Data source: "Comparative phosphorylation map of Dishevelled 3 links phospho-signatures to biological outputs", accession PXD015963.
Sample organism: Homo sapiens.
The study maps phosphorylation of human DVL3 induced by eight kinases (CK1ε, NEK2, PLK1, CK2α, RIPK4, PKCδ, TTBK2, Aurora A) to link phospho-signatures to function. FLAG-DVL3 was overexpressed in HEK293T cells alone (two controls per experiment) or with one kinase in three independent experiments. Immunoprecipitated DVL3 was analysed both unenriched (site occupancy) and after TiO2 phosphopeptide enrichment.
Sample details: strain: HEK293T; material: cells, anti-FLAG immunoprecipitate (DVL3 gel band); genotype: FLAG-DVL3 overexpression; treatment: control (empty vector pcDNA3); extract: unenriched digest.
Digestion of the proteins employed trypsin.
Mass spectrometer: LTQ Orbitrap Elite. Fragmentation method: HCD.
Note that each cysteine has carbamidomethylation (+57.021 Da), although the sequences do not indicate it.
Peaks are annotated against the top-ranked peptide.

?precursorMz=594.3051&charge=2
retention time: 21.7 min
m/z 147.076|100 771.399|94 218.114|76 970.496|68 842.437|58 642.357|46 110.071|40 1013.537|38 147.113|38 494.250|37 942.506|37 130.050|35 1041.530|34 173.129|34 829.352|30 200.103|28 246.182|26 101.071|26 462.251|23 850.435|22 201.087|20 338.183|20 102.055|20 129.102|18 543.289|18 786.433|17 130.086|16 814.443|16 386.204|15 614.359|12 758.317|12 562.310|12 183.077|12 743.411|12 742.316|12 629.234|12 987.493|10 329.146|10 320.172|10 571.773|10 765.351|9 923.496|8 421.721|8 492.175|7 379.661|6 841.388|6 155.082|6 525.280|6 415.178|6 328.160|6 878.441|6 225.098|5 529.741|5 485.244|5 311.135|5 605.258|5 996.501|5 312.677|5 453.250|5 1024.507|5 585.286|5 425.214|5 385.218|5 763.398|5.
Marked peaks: 110.071 is Imm-H, 147.113 is y1, 494.250 is y9^2, 173.129 is a2, 829.352 is b8, 246.182 is y2, 462.251 is y9-CH4SO^2, 850.435 is y8, 338.183 is b3, 129.102 is y1-H2O, 786.433 is y8-CH4SO, 130.086 is y1-NH3, 758.317 is b7, 562.310 is precursor-CH4SO^2, 987.493 is y9, 320.172 is b3-H2O, 765.351 is b8-CH4SO, 923.496 is y9-CH4SO, 379.661 is b7^2, 415.178 is b8^2, 878.441 is b9-CH4SO, 485.244 is y9-H2O^2, 425.214 is b4, 763.398 is y7
Ranking:
  SIHSDM(ox)AAIVK - 0.99
Mods: oxidation on M6
Theoretical neutral mass: 1186.6016 Da
Precursor mass error: -5.0 ppm
Intensity explained: 32%
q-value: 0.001
Observed mass: 1186.596 Da
Termini: one end was not made by the enzyme